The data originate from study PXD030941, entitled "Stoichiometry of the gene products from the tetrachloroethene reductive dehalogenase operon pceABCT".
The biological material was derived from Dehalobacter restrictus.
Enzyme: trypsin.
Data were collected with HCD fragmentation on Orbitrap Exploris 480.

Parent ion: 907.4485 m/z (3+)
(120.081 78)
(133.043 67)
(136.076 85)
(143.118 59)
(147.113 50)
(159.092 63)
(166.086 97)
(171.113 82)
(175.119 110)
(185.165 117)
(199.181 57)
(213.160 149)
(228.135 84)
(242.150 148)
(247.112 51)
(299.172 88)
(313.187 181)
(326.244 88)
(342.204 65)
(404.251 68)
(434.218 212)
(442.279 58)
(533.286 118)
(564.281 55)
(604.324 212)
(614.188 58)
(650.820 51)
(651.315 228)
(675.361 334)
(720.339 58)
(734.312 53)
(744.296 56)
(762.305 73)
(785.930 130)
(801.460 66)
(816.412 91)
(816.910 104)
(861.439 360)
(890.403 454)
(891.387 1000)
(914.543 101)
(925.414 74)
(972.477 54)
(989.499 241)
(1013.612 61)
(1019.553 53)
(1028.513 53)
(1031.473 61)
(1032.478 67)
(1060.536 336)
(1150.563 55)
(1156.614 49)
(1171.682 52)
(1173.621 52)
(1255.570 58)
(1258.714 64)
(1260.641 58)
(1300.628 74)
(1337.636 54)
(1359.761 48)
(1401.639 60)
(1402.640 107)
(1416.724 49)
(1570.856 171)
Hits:
1. INSFQSHLTSNAC[Carbamidomethyl]SIAQWAAVGAMR - 0.90
Mods: carbamidomethylation on C13; Elemental formula: C116H182N36O36S2; Calculated monoisotopic mass: 2719.2959 Da; Mass error: +10.2 ppm; Bond coverage: 13 of 24; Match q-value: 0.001; Protein: Aminotransferase (GQ588_02985, A0A857DFL7); Location: 258-282; Organism: Dehalobacter restrictus; Measured neutral mass: 2719.324 Da
Annotation: {"y(1) +R": 175.12, "y(4) +GAM": 434.22, "y(5) +V": 533.29, "y(6) +A": 604.32, "y(7) +A": 675.36, "y(8) +W": 861.44, "y(9) +Q": 989.50, "y(10) +A": 1060.54, "y(11) +I": 1173.62, "y(12) +S": 1260.64, "b(2) +IN": 228.14, "b(9)": 1028.51, "b(12) +SNA": 1300.63, "b(12)(2+)": 650.82, "y(9)-NH3": 972.48, "int(AAV)": 242.15, "int(AAVG)": 299.17, "int(IAQ)": 313.19, "imm F": 120.08, "imm C(cam)": 133.04, "imm W": 159.09}